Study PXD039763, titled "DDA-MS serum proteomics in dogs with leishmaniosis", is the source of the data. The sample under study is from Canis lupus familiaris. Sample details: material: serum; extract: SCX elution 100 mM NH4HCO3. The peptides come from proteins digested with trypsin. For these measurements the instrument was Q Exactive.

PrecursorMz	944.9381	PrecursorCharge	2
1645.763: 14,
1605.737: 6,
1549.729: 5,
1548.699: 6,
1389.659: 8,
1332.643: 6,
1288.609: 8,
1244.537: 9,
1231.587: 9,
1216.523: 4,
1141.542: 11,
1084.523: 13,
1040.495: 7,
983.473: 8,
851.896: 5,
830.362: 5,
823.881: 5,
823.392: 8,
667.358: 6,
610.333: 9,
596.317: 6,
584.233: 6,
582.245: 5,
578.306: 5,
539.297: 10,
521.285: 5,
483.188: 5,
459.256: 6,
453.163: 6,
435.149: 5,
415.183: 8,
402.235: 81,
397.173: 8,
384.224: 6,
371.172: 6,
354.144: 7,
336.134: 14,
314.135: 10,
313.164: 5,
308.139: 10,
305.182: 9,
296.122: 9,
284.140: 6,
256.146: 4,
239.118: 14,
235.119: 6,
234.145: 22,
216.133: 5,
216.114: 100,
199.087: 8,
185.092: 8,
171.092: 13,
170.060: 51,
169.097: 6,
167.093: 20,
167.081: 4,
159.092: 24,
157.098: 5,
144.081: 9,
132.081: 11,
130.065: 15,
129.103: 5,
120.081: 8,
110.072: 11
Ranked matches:
1) WPSETFTC(cam)NVAH(cam)PASK, 60%
Observed mass: 1887.862 Da
Fragment matches: 110.072: immonium H; 120.081: immonium F; 129.103: y1-H2O; 159.092: immonium W; 216.133: y2-H2O; 234.145: y2; 256.146: a2; 284.140: b2; 296.122: int. PSE-H2O; 305.182: y3; 314.135: int. PSE; 371.172: b3; 384.224: y4-H2O; 402.235: y4; 415.183: int. PSET; 578.306: y5-H2O; 596.317: y5; 667.358: y6; 851.896: y15^2; 1040.495: y9; 1141.542: y10; 1288.609: y11; 1389.659: y12; 1605.737: y14